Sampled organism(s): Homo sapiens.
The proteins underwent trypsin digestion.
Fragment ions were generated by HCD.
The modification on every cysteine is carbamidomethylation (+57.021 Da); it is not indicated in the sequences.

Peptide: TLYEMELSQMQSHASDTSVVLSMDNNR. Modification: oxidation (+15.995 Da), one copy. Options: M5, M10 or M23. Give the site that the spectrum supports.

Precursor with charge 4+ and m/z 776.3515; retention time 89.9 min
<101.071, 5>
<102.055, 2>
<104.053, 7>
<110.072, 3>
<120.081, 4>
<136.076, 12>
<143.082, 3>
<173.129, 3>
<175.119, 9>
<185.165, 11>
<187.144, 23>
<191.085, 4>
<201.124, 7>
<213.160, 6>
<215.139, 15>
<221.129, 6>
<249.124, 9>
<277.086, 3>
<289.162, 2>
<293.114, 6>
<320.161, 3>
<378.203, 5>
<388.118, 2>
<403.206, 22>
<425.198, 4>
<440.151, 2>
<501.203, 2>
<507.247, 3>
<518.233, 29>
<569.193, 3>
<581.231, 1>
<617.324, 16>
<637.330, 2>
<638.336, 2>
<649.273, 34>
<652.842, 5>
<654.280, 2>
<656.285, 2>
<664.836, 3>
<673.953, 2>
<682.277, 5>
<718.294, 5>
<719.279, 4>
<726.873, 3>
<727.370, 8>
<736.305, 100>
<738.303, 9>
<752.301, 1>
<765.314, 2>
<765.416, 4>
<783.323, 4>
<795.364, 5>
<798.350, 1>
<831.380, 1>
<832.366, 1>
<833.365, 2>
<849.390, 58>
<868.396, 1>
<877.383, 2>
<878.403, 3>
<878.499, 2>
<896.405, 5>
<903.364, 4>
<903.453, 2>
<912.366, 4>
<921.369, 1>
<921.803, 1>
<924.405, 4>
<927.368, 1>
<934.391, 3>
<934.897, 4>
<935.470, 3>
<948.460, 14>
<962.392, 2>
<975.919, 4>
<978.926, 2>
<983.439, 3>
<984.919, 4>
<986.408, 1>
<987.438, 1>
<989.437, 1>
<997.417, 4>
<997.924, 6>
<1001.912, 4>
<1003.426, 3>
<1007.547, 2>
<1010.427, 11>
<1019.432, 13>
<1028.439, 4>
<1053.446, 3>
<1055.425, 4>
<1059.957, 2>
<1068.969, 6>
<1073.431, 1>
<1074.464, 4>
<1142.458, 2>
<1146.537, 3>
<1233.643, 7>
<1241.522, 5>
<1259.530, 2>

Modified at M5: TLYEM[+15.9949]ELSQMQSHASDTSVVLSMDNNR. Compatible with b6 at 783.323, b7 at 896.405 and b8 at 983.439: M5. Not compatible: M10. What is seen for y5 at 649.273, y6 at 736.305 and y7 at 849.390 fits M5 and does not fit M23.

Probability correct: 0.99
Annotation:
175.12	y1
289.16	y2
403.21	y3
518.23	y4
649.27	y5
736.31	y6
849.39	y7
425.20	y7++
948.46	y8
215.14	b2
378.20	b3
507.25	b4
654.28	b5
783.32	b6
896.41	b7
983.44	b8
833.37	b14++
934.39	b16++
984.92	b17++
1028.44	b18++
501.20	y4-NH3
718.29	y6-H2O
719.28	y6-NH3
831.38	y7-H2O
832.37	y7-NH3
987.44	y18-H2O++
765.31	b6-H2O
878.40	b7-H2O
975.92	b17-H2O++
1019.43	b18-H2O++
1068.97	b19-H2O++
187.14	a2
173.13	int(LS-CO)
185.17	int(VL-CO)
201.12	int(LS)
213.16	int(VL)
277.09	int(EM[+15.9949])
293.11	int(YE)
440.15	int(YEM[+15.9949])
569.19	int(YEM[+15.9949]E)
101.07	Imm-Q
102.06	Imm-E
104.05	Imm-M
110.07	Imm-H
136.08	Imm-Y
934.90	b16++ isotope